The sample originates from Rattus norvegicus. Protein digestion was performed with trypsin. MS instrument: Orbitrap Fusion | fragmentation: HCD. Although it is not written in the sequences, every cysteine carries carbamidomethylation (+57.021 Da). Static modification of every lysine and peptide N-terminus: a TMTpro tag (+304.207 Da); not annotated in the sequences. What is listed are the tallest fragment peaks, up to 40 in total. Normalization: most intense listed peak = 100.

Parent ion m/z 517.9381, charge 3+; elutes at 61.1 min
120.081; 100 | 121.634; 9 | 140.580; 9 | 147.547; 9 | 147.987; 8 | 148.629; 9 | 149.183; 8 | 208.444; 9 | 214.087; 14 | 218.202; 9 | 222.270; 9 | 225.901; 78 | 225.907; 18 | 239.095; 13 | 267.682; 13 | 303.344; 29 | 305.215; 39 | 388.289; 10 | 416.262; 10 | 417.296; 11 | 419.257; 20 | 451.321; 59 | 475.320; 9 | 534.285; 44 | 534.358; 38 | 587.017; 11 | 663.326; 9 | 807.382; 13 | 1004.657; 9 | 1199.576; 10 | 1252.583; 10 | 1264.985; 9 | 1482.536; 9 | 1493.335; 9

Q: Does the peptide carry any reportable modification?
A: Yes. Present: oxidation on M7.

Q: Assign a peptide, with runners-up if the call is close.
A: NDESGFM[Oxidation]K - 0.99

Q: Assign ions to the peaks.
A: F immonium 120.081 | y1 451.321 | b2 534.285 | tag ion 305.215 | y2-64 534.358 | b1 419.257 | b5 807.382 | b3 663.326

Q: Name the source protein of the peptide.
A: Pro-MCH (Pmch, P14200), residues 68 to 75.

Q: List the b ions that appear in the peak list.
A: b1, b2, b3 and b5.